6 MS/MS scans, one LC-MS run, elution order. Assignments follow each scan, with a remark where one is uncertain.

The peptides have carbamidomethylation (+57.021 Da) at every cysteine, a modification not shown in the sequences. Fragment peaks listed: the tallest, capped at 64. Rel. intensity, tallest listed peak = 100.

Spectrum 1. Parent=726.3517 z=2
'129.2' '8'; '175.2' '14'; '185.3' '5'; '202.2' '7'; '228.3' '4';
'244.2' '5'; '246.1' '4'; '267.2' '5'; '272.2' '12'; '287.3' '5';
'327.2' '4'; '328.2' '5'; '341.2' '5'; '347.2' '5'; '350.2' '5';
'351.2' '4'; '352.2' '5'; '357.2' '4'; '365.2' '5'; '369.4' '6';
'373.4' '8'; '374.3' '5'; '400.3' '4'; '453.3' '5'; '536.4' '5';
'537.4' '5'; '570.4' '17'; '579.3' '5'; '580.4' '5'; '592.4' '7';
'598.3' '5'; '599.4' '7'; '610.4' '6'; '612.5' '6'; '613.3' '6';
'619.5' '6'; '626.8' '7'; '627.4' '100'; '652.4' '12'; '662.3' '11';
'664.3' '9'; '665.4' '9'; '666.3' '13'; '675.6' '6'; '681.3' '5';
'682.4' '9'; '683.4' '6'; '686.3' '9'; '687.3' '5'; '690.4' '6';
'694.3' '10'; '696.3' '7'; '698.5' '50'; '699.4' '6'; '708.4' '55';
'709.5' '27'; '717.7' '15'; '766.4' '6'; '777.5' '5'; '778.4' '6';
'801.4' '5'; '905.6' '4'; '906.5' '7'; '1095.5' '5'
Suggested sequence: SNSEQQIQYTPR at M+1 (90%)
Molecular formula: C60H95N19O23
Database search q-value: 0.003
Protein match: Putative radical SAM superfamily protein 1 (SPN3US_0163, G5DEQ6)
Order not fixed by the main ion series: S3-Q5
Peak identities: y1 (175.2); y2 (272.2); y3 (373.4); y4 (536.4); y5 (664.3); y6 (777.5); y7 (905.6); y7^2 (453.3); y11^2 (682.4); b2 (202.2); b4-H2O (400.3); precursor-NH3^2 (717.7)

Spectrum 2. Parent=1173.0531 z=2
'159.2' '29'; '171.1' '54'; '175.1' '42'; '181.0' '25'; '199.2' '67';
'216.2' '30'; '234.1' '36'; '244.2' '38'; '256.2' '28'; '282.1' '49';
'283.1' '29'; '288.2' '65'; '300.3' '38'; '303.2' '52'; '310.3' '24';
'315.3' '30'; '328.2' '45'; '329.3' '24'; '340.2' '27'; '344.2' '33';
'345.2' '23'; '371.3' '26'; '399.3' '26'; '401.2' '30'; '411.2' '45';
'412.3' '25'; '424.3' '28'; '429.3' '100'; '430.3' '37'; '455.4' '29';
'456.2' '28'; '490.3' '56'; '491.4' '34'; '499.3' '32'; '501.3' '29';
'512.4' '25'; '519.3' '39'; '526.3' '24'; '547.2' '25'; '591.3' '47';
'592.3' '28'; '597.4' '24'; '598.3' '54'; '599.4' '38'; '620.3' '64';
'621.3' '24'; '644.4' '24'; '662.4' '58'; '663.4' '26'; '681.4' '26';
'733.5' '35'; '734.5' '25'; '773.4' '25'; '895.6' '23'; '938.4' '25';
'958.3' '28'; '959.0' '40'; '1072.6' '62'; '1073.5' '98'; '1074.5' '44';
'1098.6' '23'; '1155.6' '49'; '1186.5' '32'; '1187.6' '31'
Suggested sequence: TPTEPSAGGEVMNPNQLTSEQR at M+2 (95%)
Molecular formula: C95H155N29O38S
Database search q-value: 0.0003
Order not fixed by the main ion series: T1-P2, S6-G9, E10-M12, P14-Q16, S19-E20
Peak identities: y1 (175.1); y2 (303.2); y4 (519.3); y5 (620.3); y6 (733.5); y9 (1072.6); y10 (1186.5); y13^2 (773.4); y20^2 (1073.5); b2 (199.2); b3 (300.3); b4 (429.3); b5 (526.3); y4-H2O (501.3); b2-H2O (181.0); b3-H2O (282.1); b4-H2O (411.2); a2 (171.1); a4 (401.2); b4+i (430.3); y5+i (621.3)

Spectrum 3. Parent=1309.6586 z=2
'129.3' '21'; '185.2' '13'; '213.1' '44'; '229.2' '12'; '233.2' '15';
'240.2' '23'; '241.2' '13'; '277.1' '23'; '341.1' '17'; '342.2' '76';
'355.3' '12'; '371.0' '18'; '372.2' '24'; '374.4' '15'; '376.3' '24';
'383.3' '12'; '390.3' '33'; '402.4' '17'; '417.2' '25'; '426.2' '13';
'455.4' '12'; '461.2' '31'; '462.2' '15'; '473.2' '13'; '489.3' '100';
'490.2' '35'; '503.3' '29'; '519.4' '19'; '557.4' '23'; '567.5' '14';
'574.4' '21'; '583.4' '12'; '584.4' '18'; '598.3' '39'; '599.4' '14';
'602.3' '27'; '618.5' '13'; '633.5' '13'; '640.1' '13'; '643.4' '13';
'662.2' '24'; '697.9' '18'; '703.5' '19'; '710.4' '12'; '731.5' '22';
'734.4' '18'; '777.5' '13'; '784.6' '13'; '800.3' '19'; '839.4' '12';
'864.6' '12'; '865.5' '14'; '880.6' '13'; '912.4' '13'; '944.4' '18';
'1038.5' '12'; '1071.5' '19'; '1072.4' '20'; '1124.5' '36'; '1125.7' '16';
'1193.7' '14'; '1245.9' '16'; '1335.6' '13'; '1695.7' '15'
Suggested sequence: IVEFIEKPDQPQ(+0.98)TLDSDLM(+15.99)AVGR (70%); alternatively IVEFIEKPDQPQTLDSDLM(+15.99)AVGR at M+1 (15%); alternatively IVEFIEKPDQ(+0.98)PQTLDSDLM(+15.99)AVGR (10%)
Peak identities for the first candidate: y4 (402.4); y6 (662.2); y7 (777.5); y8 (864.6); y11 (1193.7); y13^2 (710.4); y16^2 (880.6); y17^2 (944.4); b2 (213.1); b3 (342.2); b4 (489.3); b5 (602.3); b6 (731.5); b9 (1071.5); b5-H2O (584.4); a2 (185.2); a4 (461.2); a5 (574.4); a6 (703.5); b4+i (490.2)

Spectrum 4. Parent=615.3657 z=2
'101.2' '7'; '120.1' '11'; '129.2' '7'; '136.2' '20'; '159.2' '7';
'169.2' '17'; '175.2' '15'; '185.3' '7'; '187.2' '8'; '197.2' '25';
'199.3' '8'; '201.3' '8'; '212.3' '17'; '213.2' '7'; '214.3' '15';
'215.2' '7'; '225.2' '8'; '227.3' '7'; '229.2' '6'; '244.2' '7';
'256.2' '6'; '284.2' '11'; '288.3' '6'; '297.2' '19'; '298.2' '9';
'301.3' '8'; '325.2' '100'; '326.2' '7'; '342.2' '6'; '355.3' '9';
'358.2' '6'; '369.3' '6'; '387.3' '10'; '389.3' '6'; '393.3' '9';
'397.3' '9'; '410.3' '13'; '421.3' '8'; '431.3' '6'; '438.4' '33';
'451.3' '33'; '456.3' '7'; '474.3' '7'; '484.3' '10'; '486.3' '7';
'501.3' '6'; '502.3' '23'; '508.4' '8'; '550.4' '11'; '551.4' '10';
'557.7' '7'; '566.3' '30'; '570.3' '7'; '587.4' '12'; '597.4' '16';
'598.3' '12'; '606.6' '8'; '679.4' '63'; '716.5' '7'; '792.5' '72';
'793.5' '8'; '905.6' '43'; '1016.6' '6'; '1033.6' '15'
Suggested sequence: (+26.02)-LGQLLIDYLR (85%)
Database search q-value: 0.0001
Order not fixed by the main ion series: L1-G2
Peak identities: y1 (175.2); y2 (288.3); y3 (451.3); y4 (566.3); y5 (679.4); y6 (792.5); y7 (905.6); y8 (1033.6); b2 (197.2); b3 (325.2); b4 (438.4); b5 (551.4); y8-NH3 (1016.6); y8-H2O^2 (508.4); b4-NH3 (421.3); a2 (169.2); a3 (297.2); a4 (410.3); precursor-H2O^2 (606.6); immonium Y (136.2); y6+i (793.5)

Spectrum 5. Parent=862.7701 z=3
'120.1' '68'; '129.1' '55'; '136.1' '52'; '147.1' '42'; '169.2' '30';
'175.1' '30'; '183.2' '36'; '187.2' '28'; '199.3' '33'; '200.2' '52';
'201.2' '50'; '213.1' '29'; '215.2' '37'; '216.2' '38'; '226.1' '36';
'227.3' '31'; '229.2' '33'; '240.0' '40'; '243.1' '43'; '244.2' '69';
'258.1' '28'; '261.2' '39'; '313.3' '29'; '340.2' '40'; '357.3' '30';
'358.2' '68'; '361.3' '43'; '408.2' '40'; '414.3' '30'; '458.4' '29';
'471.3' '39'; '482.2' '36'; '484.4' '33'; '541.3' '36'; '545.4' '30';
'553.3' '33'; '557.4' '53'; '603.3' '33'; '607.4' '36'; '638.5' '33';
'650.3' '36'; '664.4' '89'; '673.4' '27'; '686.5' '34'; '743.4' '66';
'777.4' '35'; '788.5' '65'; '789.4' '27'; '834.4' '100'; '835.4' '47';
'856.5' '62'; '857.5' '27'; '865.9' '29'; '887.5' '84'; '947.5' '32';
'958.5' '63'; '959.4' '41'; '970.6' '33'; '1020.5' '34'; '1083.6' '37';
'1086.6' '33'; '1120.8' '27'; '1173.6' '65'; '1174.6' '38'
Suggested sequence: EKDYQSCLQFISQAVDQLATLK at M+1 (99%)
Molecular formula: C113H181N29O38S
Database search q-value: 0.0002
Order not fixed by the main ion series: E1-K2, Y4-Q5, S6-F10, L18-A19, T20-L21
Peak identities: y1 (147.1); y3 (361.3); y5 (545.4); y6 (673.4); y7 (788.5); y8 (887.5); y9 (958.5); y10 (1086.6); y11 (1173.6); b2 (258.1); b3^2 (187.2); b5 (664.4); b10^2 (650.3); y1-H2O (129.1); y4-H2O (414.3); precursor-H2O^3 (856.5); immonium F (120.1); immonium Y (136.1); y7+i (789.4); y9+i (959.4); y11+i (1174.6)

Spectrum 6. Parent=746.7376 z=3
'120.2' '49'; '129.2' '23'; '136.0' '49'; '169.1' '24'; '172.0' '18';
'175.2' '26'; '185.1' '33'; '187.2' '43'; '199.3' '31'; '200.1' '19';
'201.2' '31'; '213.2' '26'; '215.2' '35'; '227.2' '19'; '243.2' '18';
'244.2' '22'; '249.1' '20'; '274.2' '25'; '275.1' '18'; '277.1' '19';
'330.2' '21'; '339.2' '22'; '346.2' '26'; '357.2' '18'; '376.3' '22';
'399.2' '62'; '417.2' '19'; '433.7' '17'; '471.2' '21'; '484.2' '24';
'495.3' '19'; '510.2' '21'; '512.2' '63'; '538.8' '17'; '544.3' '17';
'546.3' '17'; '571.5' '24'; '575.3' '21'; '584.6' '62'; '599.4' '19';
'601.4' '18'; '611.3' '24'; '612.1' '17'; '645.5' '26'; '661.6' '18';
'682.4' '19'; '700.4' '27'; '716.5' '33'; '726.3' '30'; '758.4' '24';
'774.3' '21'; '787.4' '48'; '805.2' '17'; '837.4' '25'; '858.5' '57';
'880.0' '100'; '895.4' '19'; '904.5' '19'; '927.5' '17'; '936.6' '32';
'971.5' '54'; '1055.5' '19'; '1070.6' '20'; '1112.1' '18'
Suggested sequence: (+26.02)-LGSDIVDSAGNLVLAAADLAAAGK (80%)
Peak identities: y4 (346.2); y5 (417.2); y7 (645.5); y8 (716.5); y9 (787.4); y10 (858.5); y11 (971.5); y12 (1070.6); b4 (399.2); b5 (512.2); b6 (611.3); b11 (1055.5); b12^2 (584.6); a2 (169.1); a5 (484.2); b7 or b15^2 (726.3)

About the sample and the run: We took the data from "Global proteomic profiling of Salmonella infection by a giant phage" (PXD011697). The sample was obtained from Salmonella phage SPN3US. Sample conditions: material: cells; medium: M9CA medium with glucose. The digesting enzyme was trypsin. Instrument: Orbitrap Fusion Lumos. Fragment tolerance: 0.5 m/z.